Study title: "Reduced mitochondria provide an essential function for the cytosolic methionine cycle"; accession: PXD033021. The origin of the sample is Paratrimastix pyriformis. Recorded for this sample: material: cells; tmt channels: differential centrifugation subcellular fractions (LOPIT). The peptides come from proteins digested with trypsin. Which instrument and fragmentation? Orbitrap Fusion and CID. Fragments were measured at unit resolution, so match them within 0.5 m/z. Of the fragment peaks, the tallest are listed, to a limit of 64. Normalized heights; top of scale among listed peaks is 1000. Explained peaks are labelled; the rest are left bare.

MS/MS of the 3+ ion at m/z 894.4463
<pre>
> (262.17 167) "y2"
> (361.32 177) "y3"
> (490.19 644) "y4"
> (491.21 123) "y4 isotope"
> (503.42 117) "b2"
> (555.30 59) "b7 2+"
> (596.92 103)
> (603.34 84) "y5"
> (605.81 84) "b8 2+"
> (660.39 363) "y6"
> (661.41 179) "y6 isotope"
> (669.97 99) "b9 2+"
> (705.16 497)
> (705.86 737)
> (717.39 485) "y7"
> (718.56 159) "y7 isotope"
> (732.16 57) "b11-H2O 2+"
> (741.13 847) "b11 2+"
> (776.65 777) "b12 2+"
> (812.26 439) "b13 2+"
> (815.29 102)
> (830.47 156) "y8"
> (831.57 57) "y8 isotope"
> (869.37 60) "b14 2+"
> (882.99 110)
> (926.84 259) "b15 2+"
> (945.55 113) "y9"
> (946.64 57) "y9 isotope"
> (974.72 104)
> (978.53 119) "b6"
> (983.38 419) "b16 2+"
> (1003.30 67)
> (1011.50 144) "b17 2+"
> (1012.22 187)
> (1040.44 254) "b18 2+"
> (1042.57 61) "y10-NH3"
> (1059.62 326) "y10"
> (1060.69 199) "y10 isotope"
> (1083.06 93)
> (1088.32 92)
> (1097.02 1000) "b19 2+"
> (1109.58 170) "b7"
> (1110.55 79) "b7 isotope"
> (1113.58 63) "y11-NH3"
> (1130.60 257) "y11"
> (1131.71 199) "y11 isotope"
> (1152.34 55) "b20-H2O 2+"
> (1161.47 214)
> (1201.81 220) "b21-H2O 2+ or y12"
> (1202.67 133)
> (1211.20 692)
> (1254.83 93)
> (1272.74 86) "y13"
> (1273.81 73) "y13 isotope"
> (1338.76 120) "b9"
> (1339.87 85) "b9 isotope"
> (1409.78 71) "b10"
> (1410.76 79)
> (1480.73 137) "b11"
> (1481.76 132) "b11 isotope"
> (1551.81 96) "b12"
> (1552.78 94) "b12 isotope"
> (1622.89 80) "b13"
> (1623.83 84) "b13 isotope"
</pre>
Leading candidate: (tmt)-LC(cam)PTNYMTQAAAANDLGGIEVSR, 0.99
Calculated monoisotopic mass: 2680.3152 Da; Bonds covered: 17 of 22; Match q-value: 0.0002; Protein: Glucosamine-6-phosphate deaminase (PAPYR_5649, A0ABQ8UHG3); Protein positions: 243-265; Taxon: Paratrimastix pyriformis; Precursor neutral mass: 2680.317 Da; Residues the ladder does not order: L1-C2, P3-Y6, S22-R23